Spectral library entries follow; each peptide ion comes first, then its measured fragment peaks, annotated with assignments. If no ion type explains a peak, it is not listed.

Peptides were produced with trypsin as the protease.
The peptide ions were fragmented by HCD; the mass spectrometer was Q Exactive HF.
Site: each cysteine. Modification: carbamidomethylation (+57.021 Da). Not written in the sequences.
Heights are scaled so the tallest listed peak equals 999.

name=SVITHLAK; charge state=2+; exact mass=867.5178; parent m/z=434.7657
  110.0712/54 "immonium H"
  129.1025/211 "y1-H2O"
  130.0862/95 "y1-NH3"
  147.1130/158 "y1"
  159.1128/999 "a2"
  187.1077/285 "b2"
  201.1231/29 "y2-NH3"
  218.1497/36 "y2"
  331.2345/75 "y3"
  334.1883/35 "ITH-H2O internal"
  341.7141/84 "y6++"
  352.1989/197 "ITH internal"
  465.2799/108 "ITHL internal"
  468.2950/97 "y4"
  569.3402/329 "y5"
  682.4251/539 "y6"
Assignment confidence: high

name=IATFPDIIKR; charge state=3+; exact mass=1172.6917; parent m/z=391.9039
  120.0810/999 "immonium F"
  157.1335/242 "a2"
  175.1191/181 "y1"
  185.1286/164 "b2"
  213.0870/73 "PD internal"
  221.1285/505 "TF-CO internal"
  249.1255/59 "TF internal"
  371.2342/485 "y6++"
  416.2964/60 "y3"
  529.3839/156 "y4"
  644.4077/162 "y5"
  741.4636/828 "y6"
Assignment confidence: high

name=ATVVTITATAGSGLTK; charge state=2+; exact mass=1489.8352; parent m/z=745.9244
  129.0660/92 "AG internal"
  129.1030/72 "y1-H2O"
  147.1128/153 "y1"
  173.0914/93 "b2"
  201.1224/91 "TV internal"
  202.0824/316 "GSG internal"
  215.1391/73 "TI internal"
  248.1610/82 "y2"
  254.1496/946 "b3-H2O"
  272.1589/422 "b3"
  343.2345/212 "y3-H2O"
  371.2273/222 "b4"
  418.2651/71 "y4"
  454.2657/305 "b5-H2O"
  472.2776/183 "b5"
  562.3190/312 "y6"
  567.3478/189 "b6-H2O"
  633.3576/180 "y7"
  734.4034/398 "y8"
  805.4368/530 "y9"
  906.4893/999 "y10"
  1019.5805/433 "y11"
  1120.6204/750 "y12"
  1219.6888/274 "y13"
Assignment confidence: high

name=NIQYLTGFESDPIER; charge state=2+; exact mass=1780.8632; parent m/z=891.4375
  101.0712/104 "immonium Q"
  175.1194/111 "y1"
  200.1393/644 "a2"
  228.1347/449 "b2"
  292.1294/103 "QY internal"
  356.1918/656 "b3"
  514.2988/999 "y4"
  519.2565/425 "b4"
  615.3145/60 "b5-NH3"
  716.3566/120 "y6"
  845.3969/131 "y7"
  1049.4928/599 "y9"
  1150.5389/736 "y10"
  1263.6184/341 "y11"
  1426.6846/323 "y12"
Assignment confidence: high

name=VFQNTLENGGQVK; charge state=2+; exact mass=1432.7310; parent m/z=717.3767
  101.0715/492 "immonium Q"
  120.0810/719 "immonium F"
  129.1021/252 "y1-H2O"
  147.1123/298 "y1"
  219.1490/999 "a2"
  243.1081/125 "QN internal"
  246.1811/107 "y2"
  247.1438/458 "b2"
  276.1341/330 "FQ internal"
  285.1556/95 "GQV internal"
  375.2028/313 "b3"
  488.2797/262 "y5"
  585.3025/518 "y6-NH3"
  585.7969/268 "y11-NH3++"
  590.2980/87 "b5"
  602.3256/527 "y6"
  658.8380/73 "y12-H2O++"
  659.3287/101 "y12-NH3++"
  731.3672/710 "y7"
  844.4550/635 "y8"
  945.5023/481 "y9"
  1041.5225/89 "y10-H2O"
  1059.5405/835 "y10"
  1187.5902/331 "y11"
Assignment confidence: fairly high